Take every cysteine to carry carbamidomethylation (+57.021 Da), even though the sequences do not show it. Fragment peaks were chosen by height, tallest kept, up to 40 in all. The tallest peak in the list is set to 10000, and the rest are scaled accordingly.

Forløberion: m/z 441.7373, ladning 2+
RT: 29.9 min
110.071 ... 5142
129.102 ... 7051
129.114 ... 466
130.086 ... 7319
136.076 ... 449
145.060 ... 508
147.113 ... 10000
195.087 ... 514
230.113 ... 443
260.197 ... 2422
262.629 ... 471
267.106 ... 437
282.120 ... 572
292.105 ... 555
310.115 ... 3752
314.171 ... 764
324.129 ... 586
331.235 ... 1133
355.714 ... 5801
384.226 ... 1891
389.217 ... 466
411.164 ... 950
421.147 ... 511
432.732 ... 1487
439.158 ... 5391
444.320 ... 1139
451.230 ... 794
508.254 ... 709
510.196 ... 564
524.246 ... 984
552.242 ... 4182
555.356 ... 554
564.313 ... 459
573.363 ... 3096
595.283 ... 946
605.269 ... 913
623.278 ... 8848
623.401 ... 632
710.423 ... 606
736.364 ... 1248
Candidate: DGHEIALK (99%)
Mods: none | Chemical formula: C38H63N11O13 | Calculated mass: 881.4607 Da | Share of listed intensity explained: 94% | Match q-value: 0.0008 | Protein match: Cullin-4 (BV898_09705, A0A1W0WLY2) | Position in protein: 1211-1218 | Taxon: Hypsibius exemplaris | Observed mass: 881.460 Da
Peak labels: 110.071 is Imm-H, 129.102 is y1-18, 130.086 is y1-17, 145.060 is a2, 147.113 is y1, 195.087 is internal GH, 260.197 is y2, 282.120 is a3, 292.105 is b3-18, 310.115 is b3, 314.171 is internal EIA, 324.129 is internal GHE, 331.235 is y3, 355.714 is y6^2, 384.226 is y7^2, 411.164 is a4, 421.147 is b4-18, 432.732 is precursor-18^2, 439.158 is b4, 444.320 is y4, 451.230 is internal HEIA, 524.246 is a5, 552.242 is b5, 555.356 is y5-18, 573.363 is y5, 595.283 is a6, 605.269 is b6-18, 623.278 is b6, 710.423 is y6, 736.364 is b7

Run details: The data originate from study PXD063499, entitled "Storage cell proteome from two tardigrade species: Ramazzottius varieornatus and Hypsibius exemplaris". Organisms in this study: Ramazzottius varieornatus and Hypsibius exemplaris. Sample details: material: storage cells; treatment: starved 48 h. Cleaved with trypsin. Precursors were fragmented using HCD; instrument: Orbitrap Exploris 480.